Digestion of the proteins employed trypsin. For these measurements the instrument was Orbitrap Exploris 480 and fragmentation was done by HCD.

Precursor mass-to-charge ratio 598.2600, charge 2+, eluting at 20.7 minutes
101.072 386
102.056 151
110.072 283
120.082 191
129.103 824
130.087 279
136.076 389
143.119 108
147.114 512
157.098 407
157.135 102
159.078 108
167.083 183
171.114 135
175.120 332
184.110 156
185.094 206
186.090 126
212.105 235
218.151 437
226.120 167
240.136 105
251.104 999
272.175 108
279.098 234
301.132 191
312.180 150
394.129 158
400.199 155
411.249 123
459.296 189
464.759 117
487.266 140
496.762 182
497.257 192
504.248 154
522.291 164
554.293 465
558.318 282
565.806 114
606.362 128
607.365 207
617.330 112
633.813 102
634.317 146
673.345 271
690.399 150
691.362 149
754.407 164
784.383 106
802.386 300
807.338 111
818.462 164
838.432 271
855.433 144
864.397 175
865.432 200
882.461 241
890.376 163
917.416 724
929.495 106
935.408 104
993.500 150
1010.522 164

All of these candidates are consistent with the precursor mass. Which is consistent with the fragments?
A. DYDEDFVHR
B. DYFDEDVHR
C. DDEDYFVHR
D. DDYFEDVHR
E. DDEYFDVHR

A, that is, DYDEDFVHR. Ion matches (b and y): 9 for A, 5 for B, 4 for C, 5 for D and 4 for E.

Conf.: 99%
Fragment annotation:
ion	m/z
y1	175.120
y2	312.180
y3	411.249
y4	558.318
y5	673.345
y6	802.386
y7	917.416
b2	279.098
b3	394.129
y6-H2O	784.383
a2	251.104
imm(E)	102.056
imm(H)	110.072
imm(F)	120.082
imm(Y)	136.076